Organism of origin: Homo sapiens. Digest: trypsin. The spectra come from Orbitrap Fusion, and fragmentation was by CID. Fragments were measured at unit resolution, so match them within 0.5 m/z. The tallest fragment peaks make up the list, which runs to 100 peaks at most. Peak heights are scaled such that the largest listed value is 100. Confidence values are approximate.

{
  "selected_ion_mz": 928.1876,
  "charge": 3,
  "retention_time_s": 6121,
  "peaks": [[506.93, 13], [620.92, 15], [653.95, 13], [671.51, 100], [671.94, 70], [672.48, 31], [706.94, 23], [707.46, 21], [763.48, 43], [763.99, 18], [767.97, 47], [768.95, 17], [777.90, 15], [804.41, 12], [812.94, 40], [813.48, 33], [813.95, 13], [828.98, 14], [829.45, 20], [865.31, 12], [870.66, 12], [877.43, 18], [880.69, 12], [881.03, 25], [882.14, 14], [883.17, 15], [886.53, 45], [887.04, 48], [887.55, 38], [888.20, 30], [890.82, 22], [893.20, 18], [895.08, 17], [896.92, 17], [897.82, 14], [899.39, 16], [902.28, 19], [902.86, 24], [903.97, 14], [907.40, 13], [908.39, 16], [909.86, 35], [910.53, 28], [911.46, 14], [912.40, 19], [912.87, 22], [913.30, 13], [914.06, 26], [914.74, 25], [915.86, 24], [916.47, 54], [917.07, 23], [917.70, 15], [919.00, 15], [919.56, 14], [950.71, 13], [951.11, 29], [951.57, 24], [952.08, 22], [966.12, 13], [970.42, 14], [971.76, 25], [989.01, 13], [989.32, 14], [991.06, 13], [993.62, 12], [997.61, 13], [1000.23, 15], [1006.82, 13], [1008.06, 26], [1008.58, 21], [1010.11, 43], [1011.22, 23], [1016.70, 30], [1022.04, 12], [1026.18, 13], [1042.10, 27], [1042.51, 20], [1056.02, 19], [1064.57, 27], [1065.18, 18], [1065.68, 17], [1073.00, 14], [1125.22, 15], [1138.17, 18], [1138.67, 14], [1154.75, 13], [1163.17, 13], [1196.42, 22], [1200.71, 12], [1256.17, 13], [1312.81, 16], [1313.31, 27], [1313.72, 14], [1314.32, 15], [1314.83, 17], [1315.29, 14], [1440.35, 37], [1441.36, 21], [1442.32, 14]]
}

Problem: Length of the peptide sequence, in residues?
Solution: It contains 18 residues.

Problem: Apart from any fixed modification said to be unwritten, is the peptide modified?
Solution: Yes, the following: a TMT 6/10/11-plex tag on the N-terminus, a TMT 6/10/11-plex tag on K6 and a TMT 6/10/11-plex tag on K18.

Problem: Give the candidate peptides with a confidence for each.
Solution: {"[TMT6plex]-VELEAK[TMT6plex]VDALMDEINFMK[TMT6plex]": "confident"}

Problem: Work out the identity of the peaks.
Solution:
506.93 y(2)
653.95 y(3)
767.97 y(4)
881.03 y(5)
1010.11 y(6)
1125.22 y(7)
1256.17 y(8)
1440.35 y(10)
763.48 b(10)++
829.45 b(11)++
887.04 b(12)++
951.11 b(13)++
1008.06 b(14)++
671.51 b(8)++ or y(13)+++
768.95 y(4) iso1
882.14 y(5) iso1
1011.22 y(6) iso1
1441.36 y(10) iso1

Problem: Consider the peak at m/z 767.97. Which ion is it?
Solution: m/z 767.97 is labelled y(4), which refers to the last 4 residues (NFMK), charge 1+.